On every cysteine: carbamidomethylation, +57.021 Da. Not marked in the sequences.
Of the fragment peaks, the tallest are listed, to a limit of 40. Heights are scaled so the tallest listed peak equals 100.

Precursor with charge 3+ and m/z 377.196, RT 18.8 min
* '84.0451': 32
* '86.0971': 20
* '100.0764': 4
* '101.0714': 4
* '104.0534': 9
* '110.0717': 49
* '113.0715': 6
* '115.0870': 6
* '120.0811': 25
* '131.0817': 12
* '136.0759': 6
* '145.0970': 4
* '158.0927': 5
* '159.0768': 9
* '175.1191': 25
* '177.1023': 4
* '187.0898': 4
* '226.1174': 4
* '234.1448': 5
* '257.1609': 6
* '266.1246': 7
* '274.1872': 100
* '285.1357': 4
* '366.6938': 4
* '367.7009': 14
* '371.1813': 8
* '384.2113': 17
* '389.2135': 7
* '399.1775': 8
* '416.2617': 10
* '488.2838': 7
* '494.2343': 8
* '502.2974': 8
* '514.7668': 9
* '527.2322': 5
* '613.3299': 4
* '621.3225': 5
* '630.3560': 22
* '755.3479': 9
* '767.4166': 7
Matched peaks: 84.05 is imm. Q-NH3, 86.10 is imm. L/I, 101.07 is imm. Q, 110.07 is imm. H, 120.08 is imm. F, 131.08 is a2, 158.09 is y1-NH3, 159.08 is b2, 175.12 is y1, 257.16 is y2-NH3, 266.12 is int HQ, 274.19 is y2, 285.14 is int FH, 384.21 is y6++, 389.21 is y3, 399.18 is int GGFH, 494.23 is int HQLD, 502.30 is y4, 514.77 is y9++, 613.33 is y5-NH3, 630.36 is y5, 767.42 is y6
Candidate: TGGFHQLDVR
Estimated probability: 0.99
Modifications: none
Molecular formula: C49H76N16O15
Theoretical neutral mass: 1128.5676 Da
Cleavages seen: 8 of 9
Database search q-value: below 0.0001
Protein's organism: Myxococcus xanthus
Neutral mass: 1128.566 Da
Order not fixed by the main ion series: G3-F4

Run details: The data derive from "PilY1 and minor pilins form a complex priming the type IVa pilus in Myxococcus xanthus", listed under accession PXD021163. Sample from Myxococcus xanthus DK 1622. Experimental condition: strain: DK1622 derivative. Digestion of the proteins employed trypsin. Run on Q Exactive.